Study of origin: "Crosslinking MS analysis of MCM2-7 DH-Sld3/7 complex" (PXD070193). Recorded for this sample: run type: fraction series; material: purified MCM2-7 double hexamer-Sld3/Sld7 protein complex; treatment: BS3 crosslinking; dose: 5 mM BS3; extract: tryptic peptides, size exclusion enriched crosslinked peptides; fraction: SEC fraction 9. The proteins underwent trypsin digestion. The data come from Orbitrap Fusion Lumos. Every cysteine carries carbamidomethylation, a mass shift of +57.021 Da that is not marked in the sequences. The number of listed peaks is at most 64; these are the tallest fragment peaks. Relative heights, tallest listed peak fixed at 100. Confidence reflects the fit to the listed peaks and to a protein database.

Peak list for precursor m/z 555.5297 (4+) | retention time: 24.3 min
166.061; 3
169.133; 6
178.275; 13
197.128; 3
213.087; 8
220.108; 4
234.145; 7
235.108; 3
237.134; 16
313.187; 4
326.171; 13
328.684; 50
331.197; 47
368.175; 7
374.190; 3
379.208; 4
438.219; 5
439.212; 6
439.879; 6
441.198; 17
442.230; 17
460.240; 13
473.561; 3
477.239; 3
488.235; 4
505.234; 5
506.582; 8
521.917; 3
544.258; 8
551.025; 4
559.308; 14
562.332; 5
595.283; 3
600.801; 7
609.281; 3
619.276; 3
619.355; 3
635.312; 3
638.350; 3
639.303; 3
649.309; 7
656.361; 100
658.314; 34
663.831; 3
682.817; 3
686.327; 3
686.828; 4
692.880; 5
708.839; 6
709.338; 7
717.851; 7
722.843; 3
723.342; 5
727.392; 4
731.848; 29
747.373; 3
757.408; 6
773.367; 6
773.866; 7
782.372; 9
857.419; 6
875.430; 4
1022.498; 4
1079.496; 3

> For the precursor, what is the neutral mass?
Evaluating 4 × (m/z − 1.00728) gives 2218.090 Da.

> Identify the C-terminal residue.
K, that is, lysine.

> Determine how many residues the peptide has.
It has 19 residues.

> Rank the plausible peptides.
VHMHNKQPDLDFTPVEPSK (confident, 99%)

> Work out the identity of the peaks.
169.133,int. PV-CO
197.128,int. PV
213.087,int. PD
234.145,y2+
237.134,b2+
313.187,y3-H2O+
326.171,int. PDL
328.684,y6++
331.197,y3+
368.175,b3+
374.190,b6++
379.208,y7++
438.219,b7++
439.212,b11+++
441.198,int. PDLD
442.230,y4-H2O+
460.240,y4+
477.239,a4+
488.235,b12+++
505.234,b4+
521.917,b13+++
544.258,b9++
551.025,p-H2O++++
559.308,y5+
600.801,b10++
619.276,b5+
638.350,y6-H2O+
649.309,b11-H2O++
656.361,y6+
658.314,b11++
663.831,y12-H2O++
722.843,b12-H2O++
723.342,b12-NH3++
731.848,b12++
747.373,b6+
757.408,y7+
773.367,b13-H2O++
773.866,b13-H2O++ M+1
782.372,b13++
857.419,b7-H2O+
875.430,b7+

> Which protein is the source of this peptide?
DNA replication licensing factor MCM7 (MCM7, P38132), residues 619 to 637.

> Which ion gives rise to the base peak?
At m/z 656.361 the ion is y6+, which denotes the last 6 residues (PVEPSK), charge 1+.

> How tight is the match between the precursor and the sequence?
The calculated m/z equals 555.5283; accordingly, the error equals +2.5 ppm.

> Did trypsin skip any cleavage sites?
No cut occurred after K6, so the count is 1.